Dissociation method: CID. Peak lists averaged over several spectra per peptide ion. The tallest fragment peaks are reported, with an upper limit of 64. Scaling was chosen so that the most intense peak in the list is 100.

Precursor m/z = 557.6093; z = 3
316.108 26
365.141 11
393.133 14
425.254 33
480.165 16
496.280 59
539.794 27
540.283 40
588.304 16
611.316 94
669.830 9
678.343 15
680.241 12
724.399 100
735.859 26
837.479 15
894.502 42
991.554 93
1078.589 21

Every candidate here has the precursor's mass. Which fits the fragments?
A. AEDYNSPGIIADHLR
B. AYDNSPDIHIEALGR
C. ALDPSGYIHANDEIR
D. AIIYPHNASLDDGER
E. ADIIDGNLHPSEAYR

Which one? A, AEDYNSPGIIADHLR.

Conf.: 0.99
Peak annotations: 316.108 (b3) | 365.141 (int YNS) | 393.133 (int DYN) | 425.254 (y3) | 480.165 (int DYNS) | 496.280 (y9^2+) | 539.794 (y10^2+) | 540.283 (y4) | 588.304 (y11-NH3^2+) | 611.316 (y5) | 669.830 (y12-NH3^2+) | 678.343 (y12^2+) | 680.241 (b6) | 724.399 (y6) | 735.859 (y13^2+) | 837.479 (y7) | 894.502 (y8) | 991.554 (y9) | 1078.589 (y10)